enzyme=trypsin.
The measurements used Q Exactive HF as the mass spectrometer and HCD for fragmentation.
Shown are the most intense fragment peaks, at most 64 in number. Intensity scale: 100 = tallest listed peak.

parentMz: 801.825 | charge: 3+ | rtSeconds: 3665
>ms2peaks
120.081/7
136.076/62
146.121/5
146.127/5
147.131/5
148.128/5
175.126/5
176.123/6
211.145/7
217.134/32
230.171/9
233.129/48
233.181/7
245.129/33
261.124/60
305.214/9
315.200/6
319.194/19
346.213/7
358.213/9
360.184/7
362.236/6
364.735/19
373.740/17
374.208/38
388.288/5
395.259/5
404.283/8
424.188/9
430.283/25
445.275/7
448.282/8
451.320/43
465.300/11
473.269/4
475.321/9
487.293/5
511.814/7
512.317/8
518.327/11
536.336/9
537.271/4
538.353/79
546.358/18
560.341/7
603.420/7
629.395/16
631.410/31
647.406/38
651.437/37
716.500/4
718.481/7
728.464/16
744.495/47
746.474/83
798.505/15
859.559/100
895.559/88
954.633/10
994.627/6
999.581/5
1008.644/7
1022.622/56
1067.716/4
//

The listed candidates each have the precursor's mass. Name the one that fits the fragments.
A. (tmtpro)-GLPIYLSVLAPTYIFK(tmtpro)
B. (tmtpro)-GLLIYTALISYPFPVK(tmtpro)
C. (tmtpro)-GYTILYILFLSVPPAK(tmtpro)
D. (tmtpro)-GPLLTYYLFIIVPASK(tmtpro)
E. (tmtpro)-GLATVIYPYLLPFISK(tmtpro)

Candidate E. Compare the matched b and y ions: 3 for A, 3 for B, 2 for C, 3 for D and 14 for E.

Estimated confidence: confident
Fragment annotation: 451.320 (y1); 538.353 (y2); 651.437 (y3); 798.505 (y4); 895.559 (y5); 448.282 (y5(2+)); 1008.644 (y6); 362.236 (b1); 475.321 (b2); 546.358 (b3); 647.406 (b4); 746.474 (b5); 859.559 (b6); 1022.622 (b7); 629.395 (b4-18); 728.464 (b5-18); 718.481 (a5); 994.627 (a7); 211.145 (int LP); 217.134 (int PF-28); 233.129 (int YP-28); 245.129 (int PF); 261.124 (int YP); 358.213 (int LPF); 374.208 (int IYP); 424.188 (int YPY); 487.293 (int PYLL); 537.271 (int IYPY); 120.081 (imm(F)); 136.076 (imm(Y)); 305.214 (whole tag)